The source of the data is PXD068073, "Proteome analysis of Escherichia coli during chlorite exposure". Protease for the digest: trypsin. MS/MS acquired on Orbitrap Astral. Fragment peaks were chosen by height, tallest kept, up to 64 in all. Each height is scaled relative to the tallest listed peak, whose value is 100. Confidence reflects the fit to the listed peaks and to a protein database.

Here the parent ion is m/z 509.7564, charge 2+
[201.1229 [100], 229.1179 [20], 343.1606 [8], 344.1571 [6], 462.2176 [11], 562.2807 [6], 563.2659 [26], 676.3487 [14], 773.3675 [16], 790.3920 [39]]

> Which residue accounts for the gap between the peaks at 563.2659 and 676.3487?
The peaks are 113.0828 apart, matching leucine or isoleucine (L/I) with residue mass 113.0841.

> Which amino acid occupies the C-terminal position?
Residue: lysine (K).

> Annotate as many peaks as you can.
462.2176  y4
563.2659  y5 +T
676.3487  y6 +L
790.3920  y7 +N
229.1179  b2 +DL
343.1606  b3 +N
773.3675  y7-NH3
201.1229  a2

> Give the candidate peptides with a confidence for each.
#1 DLNLTDAQ[Deamidated]K: 95%

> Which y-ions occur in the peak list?
y4, y5, y6 and y7.

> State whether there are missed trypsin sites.
Zero missed sites.